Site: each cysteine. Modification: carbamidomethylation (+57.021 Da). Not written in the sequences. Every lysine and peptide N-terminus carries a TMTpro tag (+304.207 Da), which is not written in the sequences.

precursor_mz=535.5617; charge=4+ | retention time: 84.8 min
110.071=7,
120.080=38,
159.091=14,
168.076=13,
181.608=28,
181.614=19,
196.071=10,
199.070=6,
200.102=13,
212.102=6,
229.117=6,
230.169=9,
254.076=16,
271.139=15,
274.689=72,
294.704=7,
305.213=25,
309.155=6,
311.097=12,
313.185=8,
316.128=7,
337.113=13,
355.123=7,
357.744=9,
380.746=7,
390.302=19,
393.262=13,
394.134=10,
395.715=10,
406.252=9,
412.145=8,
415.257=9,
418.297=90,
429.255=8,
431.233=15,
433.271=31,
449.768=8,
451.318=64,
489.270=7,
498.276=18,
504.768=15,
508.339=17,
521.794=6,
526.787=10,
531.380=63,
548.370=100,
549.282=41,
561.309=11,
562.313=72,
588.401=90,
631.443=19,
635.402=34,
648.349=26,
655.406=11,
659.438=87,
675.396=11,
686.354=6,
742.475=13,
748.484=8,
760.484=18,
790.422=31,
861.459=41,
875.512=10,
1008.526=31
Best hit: QELDAFLAQALSPK (99%)
Elemental formula: C85[13C]14H161N19[15N]4O28
Monoisotopic mass: 2138.2233 Da
Error: -2.6 ppm
Share of listed intensity explained: 40%
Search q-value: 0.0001
Measured neutral mass: 2138.218 Da
Stretches of unproven order: L7-A10
Peak labels: 548.370 [y2]; 562.313 [b2]; 274.689 [y2²⁺]; 451.318 [y1]; 861.459 [b5]; 120.080 [Imm-F]; 635.402 [y3]; 790.422 [b4]; 1008.526 [b6]; 433.271 [b1]; 305.213 [whole tag]; 271.139 [int(AQA)]; 675.396 [b3]; 748.484 [y4]; 313.185 [int(LAQ)]

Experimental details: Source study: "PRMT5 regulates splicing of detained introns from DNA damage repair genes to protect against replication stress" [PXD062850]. Sample origin: Homo sapiens. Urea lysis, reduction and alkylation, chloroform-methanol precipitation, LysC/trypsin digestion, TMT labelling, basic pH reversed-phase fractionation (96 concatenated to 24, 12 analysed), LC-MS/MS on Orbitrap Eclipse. Recorded for this sample: material: Merkel cell carcinoma cells. Digested with trypsin. Fragmentation was carried out by HCD, with Orbitrap Eclipse as the instrument.